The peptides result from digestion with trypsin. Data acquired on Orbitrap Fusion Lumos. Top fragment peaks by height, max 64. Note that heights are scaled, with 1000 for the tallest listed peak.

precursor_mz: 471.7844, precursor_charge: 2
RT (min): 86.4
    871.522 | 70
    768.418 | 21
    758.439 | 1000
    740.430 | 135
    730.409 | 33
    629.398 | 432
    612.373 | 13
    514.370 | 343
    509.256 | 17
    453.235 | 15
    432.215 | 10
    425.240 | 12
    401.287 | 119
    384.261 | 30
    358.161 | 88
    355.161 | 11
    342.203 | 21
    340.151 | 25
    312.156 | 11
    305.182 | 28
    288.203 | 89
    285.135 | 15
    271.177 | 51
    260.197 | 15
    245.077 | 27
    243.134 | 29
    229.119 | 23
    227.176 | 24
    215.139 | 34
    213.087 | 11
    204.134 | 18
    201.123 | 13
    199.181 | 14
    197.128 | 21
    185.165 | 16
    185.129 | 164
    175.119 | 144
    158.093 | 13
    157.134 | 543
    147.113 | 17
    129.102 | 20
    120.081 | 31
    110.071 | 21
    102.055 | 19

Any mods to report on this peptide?
No reportable modification.

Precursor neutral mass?
941.554 Da; that is (m/z − 1.00728) times 2.

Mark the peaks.
758.44 y6; 157.13 a2; 629.40 y5; 514.37 y4; 185.13 b2; 175.12 y1; 740.43 y6-H2O; 401.29 y3; 288.20 y2; 358.16 internal-LED; 871.52 y7; 271.18 y2-NH3; 215.14 internal-LE-CO; 384.26 y3-NH3; 243.13 internal-LE; 245.08 internal-ED; 340.15 internal-LED-H2O; 227.18 internal-LL; 229.12 internal-DL; 342.20 internal-DLL; 102.06 immonium E; 199.18 internal-LL-CO; 201.12 internal-DL-CO; 612.37 y5-NH3; 158.09 y1-NH3

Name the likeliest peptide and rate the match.
* ALEDLLLR (confidence 0.99)

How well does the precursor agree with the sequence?
From the calculated m/z, 471.7846, an error of -0.4 ppm follows.

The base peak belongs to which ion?
Peak m/z 758.439 -> y6: the last 6 residues (EDLLLR), charge 1+.

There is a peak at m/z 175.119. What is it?
At m/z 175.119 the ion is y1, which denotes the last residue (R), charge 1+.